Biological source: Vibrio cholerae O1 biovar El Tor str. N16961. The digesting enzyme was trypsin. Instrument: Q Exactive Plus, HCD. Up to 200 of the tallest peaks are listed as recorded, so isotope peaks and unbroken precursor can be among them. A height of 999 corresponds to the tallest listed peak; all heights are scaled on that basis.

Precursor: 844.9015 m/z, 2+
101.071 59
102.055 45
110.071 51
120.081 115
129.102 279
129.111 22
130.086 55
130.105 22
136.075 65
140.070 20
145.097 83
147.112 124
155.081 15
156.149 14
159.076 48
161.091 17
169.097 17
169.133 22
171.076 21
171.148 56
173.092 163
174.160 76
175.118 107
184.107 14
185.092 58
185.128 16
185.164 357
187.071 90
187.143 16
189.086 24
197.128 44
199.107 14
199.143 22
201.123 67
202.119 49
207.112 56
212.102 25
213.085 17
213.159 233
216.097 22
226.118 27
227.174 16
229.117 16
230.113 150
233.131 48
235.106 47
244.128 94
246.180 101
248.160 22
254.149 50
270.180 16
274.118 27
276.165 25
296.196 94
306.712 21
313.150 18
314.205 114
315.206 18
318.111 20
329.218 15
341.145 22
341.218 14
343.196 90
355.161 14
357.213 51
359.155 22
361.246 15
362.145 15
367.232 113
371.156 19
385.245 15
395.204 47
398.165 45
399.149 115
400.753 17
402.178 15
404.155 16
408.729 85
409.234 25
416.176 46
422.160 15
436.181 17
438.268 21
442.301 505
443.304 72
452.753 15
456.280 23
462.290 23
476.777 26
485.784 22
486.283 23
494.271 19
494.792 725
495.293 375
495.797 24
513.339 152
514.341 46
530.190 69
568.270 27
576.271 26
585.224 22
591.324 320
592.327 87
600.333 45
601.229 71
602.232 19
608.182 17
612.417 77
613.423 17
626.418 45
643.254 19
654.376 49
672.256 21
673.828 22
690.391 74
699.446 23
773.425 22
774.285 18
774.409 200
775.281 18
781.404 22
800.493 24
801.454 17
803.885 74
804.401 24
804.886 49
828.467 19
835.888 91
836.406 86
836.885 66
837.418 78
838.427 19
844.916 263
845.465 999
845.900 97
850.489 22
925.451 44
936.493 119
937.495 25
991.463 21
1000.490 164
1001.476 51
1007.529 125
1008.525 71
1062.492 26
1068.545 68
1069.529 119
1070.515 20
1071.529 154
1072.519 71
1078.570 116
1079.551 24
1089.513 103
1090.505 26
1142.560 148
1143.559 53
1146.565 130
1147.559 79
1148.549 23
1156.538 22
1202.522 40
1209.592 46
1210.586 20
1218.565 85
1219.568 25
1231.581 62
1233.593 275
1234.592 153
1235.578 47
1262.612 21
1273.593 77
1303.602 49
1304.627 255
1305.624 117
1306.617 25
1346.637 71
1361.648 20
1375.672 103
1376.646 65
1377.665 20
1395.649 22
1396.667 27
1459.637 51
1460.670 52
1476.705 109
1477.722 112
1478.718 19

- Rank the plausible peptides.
  QTGEMAAYM(ox)VPVGYR - 0.90

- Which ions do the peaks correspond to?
  175.118 is y1+ +R, 395.204 is y3+ +GY, 494.271 is y4+ +V, 591.324 is y5+ +P, 690.391 is y6+ +V, 1000.490 is y8+ +YM(ox), 1071.529 is y9+ +A, 1142.560 is y10+ +A, 1273.593 is y11+ +M, 230.113 is b2+ +QT, 416.176 is b4+ +GE, 773.425 is y7-CH4SO+, 936.493 is y8-CH4SO+, 1007.529 is y9-CH4SO+, 1078.570 is y10-CH4SO+, 212.102 is b2-H2O+, 213.085 is b2-NH3+, 398.165 is b4-H2O+, 399.149 is b4-NH3+, 530.190 is b5-NH3+, 601.229 is b6-NH3+, 672.256 is b7-NH3+, 101.071 is a1+, 202.119 is a2+, 835.888 is p-H2O++, 102.055 is imm(E), 136.075 is imm(Y), 592.327 is y5+ isotope, 602.232 is b6-NH3+ isotope, 937.495 is y8-CH4SO+ isotope, 1008.525 is y9-CH4SO+ isotope, 1143.559 is y10+ isotope

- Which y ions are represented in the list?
  y1, y3, y4, y5, y6, y8, y9, y10 and y11.

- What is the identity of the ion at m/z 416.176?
  m/z 416.176 is due to b4+, that is, the first 4 residues (QTGE), charge 1+.

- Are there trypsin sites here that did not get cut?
  Missed cleavages: none.